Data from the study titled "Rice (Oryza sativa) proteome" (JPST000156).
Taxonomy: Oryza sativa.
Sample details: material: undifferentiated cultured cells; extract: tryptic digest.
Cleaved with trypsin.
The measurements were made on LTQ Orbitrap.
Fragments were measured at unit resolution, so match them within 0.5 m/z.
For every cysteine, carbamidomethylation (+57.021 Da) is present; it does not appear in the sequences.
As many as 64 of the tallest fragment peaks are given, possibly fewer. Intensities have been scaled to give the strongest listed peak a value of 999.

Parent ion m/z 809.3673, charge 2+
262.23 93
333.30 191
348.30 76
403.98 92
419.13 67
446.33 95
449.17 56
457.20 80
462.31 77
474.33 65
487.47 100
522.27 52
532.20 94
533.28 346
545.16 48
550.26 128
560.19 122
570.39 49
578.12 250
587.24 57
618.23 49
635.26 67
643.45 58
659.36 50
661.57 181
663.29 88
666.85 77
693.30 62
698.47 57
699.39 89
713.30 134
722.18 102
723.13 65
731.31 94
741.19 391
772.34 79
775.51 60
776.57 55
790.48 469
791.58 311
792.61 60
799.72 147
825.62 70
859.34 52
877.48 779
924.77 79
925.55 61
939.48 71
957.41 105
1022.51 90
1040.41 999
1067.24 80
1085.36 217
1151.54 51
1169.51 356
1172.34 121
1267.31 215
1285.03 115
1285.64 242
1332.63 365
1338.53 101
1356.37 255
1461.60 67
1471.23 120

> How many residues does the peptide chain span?
14 residues long.

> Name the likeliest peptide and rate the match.
GVEYEYSEQSLADK
Confidence: firm, 99%

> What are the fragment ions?
* 262.23 = y(2)
* 333.30 = y(3)
* 446.33 = y(4)
* 449.17 = b(4)
* 533.28 = y(5)
* 550.26 = a(5)
* 560.19 = b(5)-18
* 578.12 = b(5)
* 643.45 = y(6)-18
* 661.57 = y(6)
* 666.85 = y(11)(2+)
* 713.30 = a(6)
* 731.31 = y(12)(2+)
* 741.19 = b(6)
* 772.34 = y(7)-18
* 790.48 = y(7)
* 791.58 = y(7) isotope
* 859.34 = y(8)-18
* 877.48 = y(8)
* 939.48 = b(8)-18
* 957.41 = b(8)
* 1022.51 = y(9)-18
* 1040.41 = y(9)
* 1067.24 = b(9)-18
* 1085.36 = b(9)
* 1151.54 = y(10)-18
* 1169.51 = y(10)
* 1172.34 = b(10)
* 1285.64 = b(11)
* 1332.63 = y(11)
* 1338.53 = b(12)-18
* 1356.37 = b(12)
* 1461.60 = y(12)

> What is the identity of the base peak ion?
The ion y(9) gives the peak at m/z 1040.41; it corresponds to the last 9 residues (YSEQSLADK), charge 1+.

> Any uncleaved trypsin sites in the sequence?
Count: 0.